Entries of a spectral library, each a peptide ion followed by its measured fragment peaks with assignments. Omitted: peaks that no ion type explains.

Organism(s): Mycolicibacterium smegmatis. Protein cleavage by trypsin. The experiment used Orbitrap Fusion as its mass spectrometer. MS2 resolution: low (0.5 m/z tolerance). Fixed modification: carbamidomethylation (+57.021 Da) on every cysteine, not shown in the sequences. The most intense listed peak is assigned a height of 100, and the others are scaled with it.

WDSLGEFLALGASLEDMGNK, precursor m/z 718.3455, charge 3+
129.12 : 39 [y1-18]
147.11 : 25 [y1]
159.17 : 51 [immonium W]
243.10 : 24 [y2-18]
261.19 : 29 [y2]
302.09 : 21 [b2]
318.18 : 53 [y3]
371.18 : 19 [b3-18]
389.08 : 26 [b3]
449.18 : 100 [y4]
450.09 : 36 [y4 13C]
502.35 : 29 [b4 or y10-18^2]
564.17 : 46 [y5]
676.26 : 24 [y6-17]
693.27 : 39 [y6]
806.33 : 32 [y7]
835.29 : 30 [b7]
893.36 : 64 [y8]
894.52 : 21 [y8 13C]
1019.47 : 26 [b9]
1021.48 : 95 [y10]
1022.42 : 49 [y10 13C]
1134.45 : 21 [y11]
Match probability: 0.99

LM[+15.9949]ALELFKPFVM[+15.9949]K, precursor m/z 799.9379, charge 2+
129.17 : 44 [y1-18]
243.07 : 25 [b2-18]
261.06 : 75 [b2]
314.19 : 33 [b3-18]
332.15 : 100 [b3]
427.25 : 33 [b4-18]
445.20 : 28 [b4]
637.40 : 75 [y5]
687.44 : 32 [b6]
1338.81 : 32 [y11]
Match probability: 0.99

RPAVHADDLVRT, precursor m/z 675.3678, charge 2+
129.06 : 16 [a1]
258.11 : 7 [y2-18]
325.23 : 8 [b3]
424.34 : 9 [b4]
431.92 : 33 [b8^2]
488.38 : 75 [y4]
489.28 : 18 [y4 13C]
538.03 : 16 [b10^2]
597.49 : 11 [y11^2]
603.43 : 24 [y5]
666.82 : 100 [precursor-18^2]
747.45 : 21 [b7]
845.47 : 10 [b8-17]
862.48 : 42 [b8]
863.37 : 10 [b8 13C]
975.65 : 7 [b9]
1074.73 : 9 [b10]
1193.71 : 12 [y11]
1194.69 : 10 [y11 13C]
Match probability: 0.99

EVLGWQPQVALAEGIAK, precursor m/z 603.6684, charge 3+
129.13 : 52 [y1-18]
159.11 : 89 [immonium W]
201.16 : 100 [a2]
218.24 : 31 [y2]
229.18 : 38 [b2]
342.34 : 29 [b3]
370.23 : 33 [y4-18]
388.30 : 28 [y4]
399.00 : 45 [b4]
517.03 : 38 [y5]
588.30 : 58 [y6]
611.29 : 28 [b11^2]
701.39 : 51 [y7]
772.42 : 81 [y8]
773.35 : 27 [y8 13C]
796.46 : 57 [b15^2]
871.59 : 49 [y9]
1096.62 : 61 [y11]
Match probability: 0.99